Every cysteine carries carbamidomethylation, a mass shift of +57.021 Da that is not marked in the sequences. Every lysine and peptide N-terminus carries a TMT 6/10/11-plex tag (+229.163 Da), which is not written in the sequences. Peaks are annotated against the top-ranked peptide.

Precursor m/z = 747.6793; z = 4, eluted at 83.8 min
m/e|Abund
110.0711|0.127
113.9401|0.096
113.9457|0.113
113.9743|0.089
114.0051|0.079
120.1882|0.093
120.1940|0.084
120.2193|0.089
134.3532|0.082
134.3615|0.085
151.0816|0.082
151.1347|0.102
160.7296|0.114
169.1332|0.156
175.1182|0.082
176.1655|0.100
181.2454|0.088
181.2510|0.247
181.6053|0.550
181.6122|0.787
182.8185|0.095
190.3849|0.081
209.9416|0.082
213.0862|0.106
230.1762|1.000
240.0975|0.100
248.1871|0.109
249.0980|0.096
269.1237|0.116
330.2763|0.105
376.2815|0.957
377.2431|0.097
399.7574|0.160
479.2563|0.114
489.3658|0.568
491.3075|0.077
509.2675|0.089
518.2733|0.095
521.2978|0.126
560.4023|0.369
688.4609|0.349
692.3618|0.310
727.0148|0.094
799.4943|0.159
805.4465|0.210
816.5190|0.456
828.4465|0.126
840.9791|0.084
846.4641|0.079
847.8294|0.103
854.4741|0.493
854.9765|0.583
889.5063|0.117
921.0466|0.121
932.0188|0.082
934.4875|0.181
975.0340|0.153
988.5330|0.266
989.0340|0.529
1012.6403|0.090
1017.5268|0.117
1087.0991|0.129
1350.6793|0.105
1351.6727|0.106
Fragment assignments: y1 376.2815, y2 489.3658, y3 560.4023, y4 688.4609, y5 816.5190, y7 1012.6403, b1 377.2431, b3 521.2978, b5 692.3618, b6 805.4465, b7 934.4875, b11 1350.6793, b12(2+) 854.4741, b15(2+) 988.5330, y5-NH3 799.4943, b8-H2O 1017.5268, b12(2+) iso1 854.9765, b15(2+) iso1 989.0340, b11 iso1 1351.6727
Proposed peptide: FSGGNLETLSDKPGNPVQQALK
Match confidence: secure, 99%
Formula: C124[13C]12H222N31[15N]3O40
Share of listed intensity explained: 47%
Bond coverage: 13 of 21
Protein match: Protease 3 (ptrA, Q8X6M8)
Position in protein: 198-219
Organism: Escherichia coli
Measured neutral mass: 2986.688 Da
Order not fixed by the main ion series: S2-G3, G4-N5, T8-D11, P13-N15, P16-V17

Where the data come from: Source species: Escherichia coli. Sample details: strain: DH5-alpha; material: cell lysate digest; medium: LB broth. Digestion protease: trypsin. MS/MS on Orbitrap Fusion, fragmentation by HCD.